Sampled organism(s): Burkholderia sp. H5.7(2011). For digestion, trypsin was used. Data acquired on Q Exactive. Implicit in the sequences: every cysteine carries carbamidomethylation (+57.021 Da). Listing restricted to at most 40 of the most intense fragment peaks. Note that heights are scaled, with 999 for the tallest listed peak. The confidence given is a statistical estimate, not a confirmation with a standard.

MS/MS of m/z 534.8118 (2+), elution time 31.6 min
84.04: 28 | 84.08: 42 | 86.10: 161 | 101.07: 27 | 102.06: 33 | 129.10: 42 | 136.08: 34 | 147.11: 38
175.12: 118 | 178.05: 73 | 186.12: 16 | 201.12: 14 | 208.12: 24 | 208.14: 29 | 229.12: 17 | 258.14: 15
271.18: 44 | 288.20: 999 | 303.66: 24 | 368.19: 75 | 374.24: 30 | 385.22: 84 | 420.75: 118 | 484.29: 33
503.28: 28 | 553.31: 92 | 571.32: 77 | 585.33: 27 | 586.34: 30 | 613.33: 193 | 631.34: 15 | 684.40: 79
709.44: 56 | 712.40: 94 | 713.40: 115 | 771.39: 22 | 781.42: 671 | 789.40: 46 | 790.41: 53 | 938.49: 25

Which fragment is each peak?
immonium L/I	86.10
y1	175.12
a2	201.12
b2	229.12
y2-NH3	271.18
y2	288.20
b3-NH3	368.19
b3	385.22
y7++	420.75
y5-H2O	553.31
y5	571.32
y6	684.40
b7	781.42

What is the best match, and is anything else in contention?
IDRIPADLR
Confidence: secure, 99%
Close rivals: none close
Probable co-eluting peptide: RVEVEVVGTQEVQK, 3+, precursor 533.96. Ions: y1 147.11, y3 374.24, b4 484.29, y4 503.28, b5 613.33, b6 712.40, y7 789.40